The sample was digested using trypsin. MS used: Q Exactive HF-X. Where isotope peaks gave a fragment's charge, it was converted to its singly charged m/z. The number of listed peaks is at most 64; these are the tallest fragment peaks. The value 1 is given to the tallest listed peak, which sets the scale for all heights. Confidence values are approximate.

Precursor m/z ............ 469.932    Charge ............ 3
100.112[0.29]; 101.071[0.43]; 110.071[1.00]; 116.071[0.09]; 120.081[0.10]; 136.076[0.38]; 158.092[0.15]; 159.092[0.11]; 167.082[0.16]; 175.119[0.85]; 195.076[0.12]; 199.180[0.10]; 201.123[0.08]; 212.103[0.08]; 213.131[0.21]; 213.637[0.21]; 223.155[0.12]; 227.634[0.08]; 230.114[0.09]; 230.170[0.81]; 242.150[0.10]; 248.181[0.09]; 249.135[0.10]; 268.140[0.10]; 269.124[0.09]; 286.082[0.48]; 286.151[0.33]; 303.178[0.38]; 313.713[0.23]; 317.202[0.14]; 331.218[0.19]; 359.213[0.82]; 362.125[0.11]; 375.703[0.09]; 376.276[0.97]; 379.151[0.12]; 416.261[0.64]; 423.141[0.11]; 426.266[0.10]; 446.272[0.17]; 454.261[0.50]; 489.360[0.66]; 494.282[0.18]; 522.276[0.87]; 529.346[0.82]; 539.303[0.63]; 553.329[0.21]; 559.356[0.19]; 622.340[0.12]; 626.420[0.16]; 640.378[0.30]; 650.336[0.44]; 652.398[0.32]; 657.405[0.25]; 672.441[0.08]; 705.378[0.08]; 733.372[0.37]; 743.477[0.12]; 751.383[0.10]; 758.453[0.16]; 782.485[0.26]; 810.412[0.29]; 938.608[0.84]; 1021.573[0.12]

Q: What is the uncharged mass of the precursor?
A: 1406.774 Da = 3 × (m/z − 1.00728).

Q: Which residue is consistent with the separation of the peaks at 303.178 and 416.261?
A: Gap 113.083: leucine or isoleucine (L/I), residue mass 113.084.

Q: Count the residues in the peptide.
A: 9 residues.

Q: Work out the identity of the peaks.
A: 101.07 imm(Q) | 136.08 imm(Y) | 158.09 y1-NH3 | 175.12 y1 | 230.17 tag ion | 286.15 y2-NH3 | 303.18 y2 | 331.22 a1 | 359.21 b1 | 416.26 y3 | 494.28 a2 | 522.28 b2 | 529.35 y4 | 622.34 a3 | 640.38 y5-NH3 | 650.34 b3 | 657.41 y5 | 733.37 b4-H2O | 751.38 b4 | 758.45 y6

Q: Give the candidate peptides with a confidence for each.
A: [TMT6plex]-EYQTQLIQR [high, 99%]

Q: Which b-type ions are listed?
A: b1, b2, b3 and b4.

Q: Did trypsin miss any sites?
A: No site was missed.